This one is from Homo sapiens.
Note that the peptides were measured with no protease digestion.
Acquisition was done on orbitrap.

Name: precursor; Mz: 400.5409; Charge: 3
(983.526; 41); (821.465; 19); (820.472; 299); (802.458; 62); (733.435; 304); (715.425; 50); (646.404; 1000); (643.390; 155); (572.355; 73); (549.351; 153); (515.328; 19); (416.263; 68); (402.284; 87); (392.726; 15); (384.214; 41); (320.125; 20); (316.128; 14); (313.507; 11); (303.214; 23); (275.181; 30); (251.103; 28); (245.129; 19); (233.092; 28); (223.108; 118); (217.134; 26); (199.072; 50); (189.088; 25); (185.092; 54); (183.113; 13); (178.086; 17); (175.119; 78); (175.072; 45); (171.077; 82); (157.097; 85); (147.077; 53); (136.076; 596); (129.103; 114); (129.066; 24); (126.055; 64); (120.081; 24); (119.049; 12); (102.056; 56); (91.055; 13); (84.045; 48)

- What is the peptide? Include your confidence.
  1) ESYSSPFVKR 99%

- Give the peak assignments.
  [(84.045, "immonium E-H2O"), (102.056, "a1"), (120.081, "immonium F"), (136.076, "immonium Y"), (147.077, "int SS-CO"), (157.097, "int SP-CO"), (175.072, "int SS"), (175.119, "y1"), (185.092, "int SP"), (189.088, "a2"), (199.072, "b2-H2O"), (217.134, "int PF-CO"), (223.108, "int SY-CO"), (233.092, "int SY-H2O"), (245.129, "int PF"), (251.103, "int SY"), (275.181, "y4 2+"), (303.214, "y2"), (402.284, "y3"), (549.351, "y4"), (646.404, "y5"), (715.425, "y6-H2O"), (733.435, "y6"), (802.458, "y7-H2O"), (820.472, "y7"), (983.526, "y8")]

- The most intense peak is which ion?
  Assignment for m/z 646.404: y5, i.e. the last 5 residues (PFVKR), charge 1+.

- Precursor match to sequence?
  The calculated m/z comes out at 400.5400, for an error of +2.2 ppm.

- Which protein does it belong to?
  Sterile alpha motif domain-containing protein 9 (SAMD9, Q5K651), residues 699 to 708.